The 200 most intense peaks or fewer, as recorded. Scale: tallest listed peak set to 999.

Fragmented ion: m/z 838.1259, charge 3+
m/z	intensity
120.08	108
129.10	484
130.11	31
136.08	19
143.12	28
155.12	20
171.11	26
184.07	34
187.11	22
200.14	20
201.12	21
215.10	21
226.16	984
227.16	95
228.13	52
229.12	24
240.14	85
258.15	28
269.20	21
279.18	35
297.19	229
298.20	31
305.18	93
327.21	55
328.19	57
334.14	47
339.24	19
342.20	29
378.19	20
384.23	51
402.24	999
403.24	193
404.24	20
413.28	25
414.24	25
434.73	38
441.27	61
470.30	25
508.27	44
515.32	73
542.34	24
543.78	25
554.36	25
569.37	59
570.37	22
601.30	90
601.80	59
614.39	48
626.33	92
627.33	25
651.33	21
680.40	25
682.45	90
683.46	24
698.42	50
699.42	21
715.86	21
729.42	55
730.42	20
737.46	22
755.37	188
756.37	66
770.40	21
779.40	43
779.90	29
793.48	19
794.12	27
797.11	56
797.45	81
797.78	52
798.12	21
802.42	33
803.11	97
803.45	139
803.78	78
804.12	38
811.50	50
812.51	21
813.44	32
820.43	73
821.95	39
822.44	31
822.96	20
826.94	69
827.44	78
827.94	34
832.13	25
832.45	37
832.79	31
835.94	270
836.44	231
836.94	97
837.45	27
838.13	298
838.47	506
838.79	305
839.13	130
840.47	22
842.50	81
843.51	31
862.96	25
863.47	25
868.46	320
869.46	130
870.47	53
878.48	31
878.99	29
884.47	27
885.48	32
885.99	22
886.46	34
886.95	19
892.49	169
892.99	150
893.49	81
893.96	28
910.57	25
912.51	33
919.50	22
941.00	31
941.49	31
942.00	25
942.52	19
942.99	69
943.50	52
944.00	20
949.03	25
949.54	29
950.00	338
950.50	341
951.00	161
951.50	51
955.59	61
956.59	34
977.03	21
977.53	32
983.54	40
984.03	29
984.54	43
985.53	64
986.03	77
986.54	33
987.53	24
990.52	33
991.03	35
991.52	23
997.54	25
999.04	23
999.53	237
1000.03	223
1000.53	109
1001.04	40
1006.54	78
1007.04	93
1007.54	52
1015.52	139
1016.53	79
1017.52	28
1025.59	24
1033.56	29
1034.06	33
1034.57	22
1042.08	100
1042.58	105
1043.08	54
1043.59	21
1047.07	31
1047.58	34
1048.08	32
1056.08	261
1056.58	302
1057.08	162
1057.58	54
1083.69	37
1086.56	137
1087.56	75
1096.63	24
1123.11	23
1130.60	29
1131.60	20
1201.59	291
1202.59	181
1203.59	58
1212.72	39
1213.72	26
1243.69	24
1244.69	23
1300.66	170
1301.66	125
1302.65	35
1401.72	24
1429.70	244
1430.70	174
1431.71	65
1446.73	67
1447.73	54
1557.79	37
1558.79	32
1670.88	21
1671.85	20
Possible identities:
1. AVRSPDEIFADVEKILDVIPKAS (0.99)
Modified residues: none | Formula: C113H186N28O36 | Error: -1.0 ppm | Bonds covered: 18 of 22 | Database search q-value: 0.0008 | Protein: Adenylate kinase isoenzyme 1-like (LOC103520645, A0A1S3DKY6) | Protein positions: 101-123 | Species: Diaphorina citri | Measured neutral mass: 2511.356 Da
Interpreted peaks:
- 402.24: y4
- 226.16: int. PK
- 838.47: prec+++ isotope
- 950.50: b17++ isotope
- 950.00: b17++
- 868.46: b8
- 838.79: prec+++ 2nd isotope
- 1056.58: b19++ isotope
- 838.13: prec+++
- 1201.59: b11
- 835.94: b15++
- 1056.08: b19++
- 1429.70: b13
- 999.53: b18++
- 836.44: b15++ isotope
- 297.19: int. PKA
- 1000.03: b18++ isotope
- 403.24: y4 isotope
- 755.37: b7
- 1202.59: b11 isotope
- 1430.70: b13 isotope
- 1300.66: b12
- 892.49: b16++
- 1057.08: b19++ 2nd isotope
- 951.00: b17++ 2nd isotope
- 892.99: b16++ isotope
- 1015.52: b9
- 1086.56: b10
- 869.46: b8 isotope
- 839.13: prec+++ 3rd isotope
- 1301.66: b12 isotope
- 1000.53: b18++ 2nd isotope
- 120.08: immonium F
- 836.94: b15++ 2nd isotope
- 227.16: int. PK isotope
- 305.18: y3
- 626.33: b6
- 601.30: b11++
- 240.14: int. EK-H2O
- 893.49: b16++ 2nd isotope
- 842.50: y8
- 1016.53: b9 isotope
- 827.44: b15-H2O++ isotope
- 1087.56: b10 isotope
- 515.32: y5
- 826.94: b15-H2O++
- 756.37: b7 isotope
- 1431.71: b13 2nd isotope
- 955.59: y9
- 441.27: int. ILDV
- 601.80: b11++ isotope
- 1203.59: b11 2nd isotope
- 328.19: int. LDV
- 729.42: y7
- 327.21: b3
- 1057.58: b19++ 3rd isotope
- 870.47: b8 2nd isotope
- 951.50: b17++ 3rd isotope
- 384.23: y4-H2O
- 614.39: y6
- 334.14: int. FAD
- 508.27: b9++
- 779.40: b14++
- 1001.04: b18++ 3rd isotope
- 1212.72: y11
- 434.73: b8++
- 832.45: prec-NH3+++
- 1557.79: b14
- 1083.69: y10
- 1302.65: b12 2nd isotope
- 1047.58: b19-H2O++ isotope
- 827.94: b15-H2O++ 2nd isotope
- 956.59: y9 isotope
- 990.52: b18-H2O++
- 1048.08: b19-H2O++ 2nd isotope
- 1558.79: b14 isotope
- 298.20: int. PKA isotope
- 832.79: prec-NH3+++ isotope
- 1047.07: b19-H2O++
- 941.49: b17-H2O++ isotope
- 941.00: b17-H2O++
- 843.51: y8 isotope
- 779.90: b14++ isotope
- 342.20: int. ILD
- 1017.52: b9 2nd isotope
- 143.12: a2
- 258.15: int. EK
- 837.45: b15++ 3rd isotope
- 1213.72: y11 isotope
- 171.11: b2
- 470.30: int. VEKI
- 627.33: b6 isotope
- 942.00: b17-H2O++ 2nd isotope
- 414.24: b4
- 543.78: b10++
- 229.12: int. VE
- 987.53: a9
- 542.34: y10++
- 187.11: int. DV-CO
- 1670.88: b15
- 201.12: int. VE-CO
- 770.40: b14-H2O++
- 215.10: int. DV
- 730.42: y7 isotope
- 404.24: y4 2nd isotope
- 378.19: b7++
- 200.14: int. KA
- 339.24: int. IPK

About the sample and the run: The sample derives from Diaphorina citri. Peptides extracted with phenol, chloroform/methanol or TCA/acetone methods, separated by centrifugal ultrafiltration, desalted, and analysed by high-resolution LC-MS/MS on an Orbitrap Fusion Lumos. A protease was not used on the sample before the peptides were measured. Data acquired on Orbitrap Fusion Lumos.